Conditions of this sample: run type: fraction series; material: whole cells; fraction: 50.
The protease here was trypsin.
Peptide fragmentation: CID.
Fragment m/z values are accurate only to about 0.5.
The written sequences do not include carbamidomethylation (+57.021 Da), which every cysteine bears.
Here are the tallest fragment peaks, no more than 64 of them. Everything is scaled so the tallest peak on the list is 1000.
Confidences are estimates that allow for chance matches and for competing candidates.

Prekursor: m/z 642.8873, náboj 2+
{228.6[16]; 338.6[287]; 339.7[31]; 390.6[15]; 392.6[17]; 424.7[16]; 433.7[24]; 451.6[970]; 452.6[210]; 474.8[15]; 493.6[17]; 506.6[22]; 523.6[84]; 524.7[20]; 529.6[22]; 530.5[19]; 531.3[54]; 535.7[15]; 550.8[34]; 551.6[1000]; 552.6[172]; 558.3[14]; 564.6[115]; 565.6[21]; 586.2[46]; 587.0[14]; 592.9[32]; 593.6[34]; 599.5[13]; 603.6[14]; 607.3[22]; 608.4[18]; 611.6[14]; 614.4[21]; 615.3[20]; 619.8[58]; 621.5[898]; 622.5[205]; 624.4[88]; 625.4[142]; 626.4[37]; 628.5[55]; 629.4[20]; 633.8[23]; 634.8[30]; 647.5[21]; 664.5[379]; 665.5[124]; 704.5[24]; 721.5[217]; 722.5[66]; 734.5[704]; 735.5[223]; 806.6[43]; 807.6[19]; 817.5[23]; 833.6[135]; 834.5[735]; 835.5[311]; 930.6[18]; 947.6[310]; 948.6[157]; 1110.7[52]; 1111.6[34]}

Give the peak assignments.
{"b3 or y2": 338.6, "y3": 451.6, "y3 M+1": 452.6, "b5": 551.6, "b5 M+1": 552.6, "y4": 564.6, "y4 M+1": 565.6, "y5": 621.5, "y5 M+1": 622.5, "b6-NH3": 647.5, "b6": 664.5, "b6 M+1": 665.5, "b7-NH3": 704.5, "b7": 721.5, "b7 M+1": 722.5, "y6": 734.5, "y6 M+1": 735.5, "a8": 806.6, "b8-NH3": 817.5, "y7": 833.6, "b8": 834.5, "b8 M+1": 835.5, "y8": 947.6, "y8 M+1": 948.6, "b10": 1110.7, "b10 M+1": 1111.6}

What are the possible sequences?
1. [Gln->pyro-Glu]-QLLNVLGIIYR [firm]

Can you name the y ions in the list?
y3, y4, y5, y6, y7 and y8.